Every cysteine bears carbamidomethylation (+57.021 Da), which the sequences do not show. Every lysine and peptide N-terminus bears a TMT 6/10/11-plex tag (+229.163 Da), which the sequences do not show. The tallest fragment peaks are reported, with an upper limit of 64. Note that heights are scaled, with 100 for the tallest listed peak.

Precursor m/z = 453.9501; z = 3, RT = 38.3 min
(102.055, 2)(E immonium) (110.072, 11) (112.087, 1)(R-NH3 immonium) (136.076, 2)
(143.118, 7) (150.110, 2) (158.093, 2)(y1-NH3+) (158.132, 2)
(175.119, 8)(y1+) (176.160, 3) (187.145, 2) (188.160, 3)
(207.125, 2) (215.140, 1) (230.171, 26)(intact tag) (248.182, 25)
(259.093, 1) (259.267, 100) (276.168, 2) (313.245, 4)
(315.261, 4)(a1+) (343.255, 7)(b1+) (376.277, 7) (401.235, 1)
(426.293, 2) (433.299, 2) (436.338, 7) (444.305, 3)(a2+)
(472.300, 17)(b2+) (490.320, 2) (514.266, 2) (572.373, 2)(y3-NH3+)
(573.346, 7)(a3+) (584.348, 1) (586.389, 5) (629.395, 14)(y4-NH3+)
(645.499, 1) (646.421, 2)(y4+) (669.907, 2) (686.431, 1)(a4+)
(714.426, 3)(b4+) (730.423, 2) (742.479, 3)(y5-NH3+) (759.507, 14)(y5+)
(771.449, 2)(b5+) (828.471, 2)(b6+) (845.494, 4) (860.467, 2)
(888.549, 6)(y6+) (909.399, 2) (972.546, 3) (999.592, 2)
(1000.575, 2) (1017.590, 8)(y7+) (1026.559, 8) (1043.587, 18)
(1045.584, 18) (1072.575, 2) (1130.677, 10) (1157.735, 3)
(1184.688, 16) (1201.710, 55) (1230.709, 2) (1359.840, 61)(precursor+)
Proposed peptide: LEELGGKR
Confidence: high
Mods: only the fixed ones | Calculated monoisotopic mass: 1358.8287 Da | Precursor mass error: -0.2 ppm | Matched intensity: 36% | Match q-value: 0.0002 | Taxon: Bacillus subtilis | Neutral mass: 1358.828 Da | Residues whose order the peaks leave open: none

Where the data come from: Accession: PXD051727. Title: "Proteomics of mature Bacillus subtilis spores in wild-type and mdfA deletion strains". Species of origin: Bacillus subtilis PY79. Sample conditions: strain: PY79; material: mature spores; extract: high pH reversed-phase peptide fraction; fraction: 4. The digesting enzyme was trypsin. Spectra from Orbitrap Fusion.